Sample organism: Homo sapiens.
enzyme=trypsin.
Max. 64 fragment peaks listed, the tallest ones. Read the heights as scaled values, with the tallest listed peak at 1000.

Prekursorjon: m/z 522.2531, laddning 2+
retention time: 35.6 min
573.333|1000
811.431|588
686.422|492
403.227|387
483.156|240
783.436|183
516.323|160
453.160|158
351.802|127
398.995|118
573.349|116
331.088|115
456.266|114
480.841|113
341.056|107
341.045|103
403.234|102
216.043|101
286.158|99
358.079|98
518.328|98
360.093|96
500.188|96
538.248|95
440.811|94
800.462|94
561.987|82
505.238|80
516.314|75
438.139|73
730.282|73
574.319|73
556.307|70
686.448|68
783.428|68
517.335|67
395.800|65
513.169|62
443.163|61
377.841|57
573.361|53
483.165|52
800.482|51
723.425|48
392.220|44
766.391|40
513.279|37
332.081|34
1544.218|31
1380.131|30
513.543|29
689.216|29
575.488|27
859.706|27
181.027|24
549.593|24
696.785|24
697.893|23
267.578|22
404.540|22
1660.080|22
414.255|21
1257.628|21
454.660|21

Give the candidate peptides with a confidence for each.
* Y[+79.9663]NLGLDLR	high

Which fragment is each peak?
403.227 = y_3; 516.314 = y_4; 573.333 = y_5; 686.422 = y_6; 800.462 = y_7; 358.079 = b_2; 556.307 = y_5-NH3; 783.436 = y_7-NH3; 392.220 = y_7-NH3++; 341.056 = b_2-NH3; 216.043 = a_1; 443.163 = a_3

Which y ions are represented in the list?
y3, y4, y5, y6 and y7.

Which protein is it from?
Glutamate dehydrogenase 2, mitochondrial (GLUD2, P49448), residues 528 to 535; it is shared, with other genes numbering 1.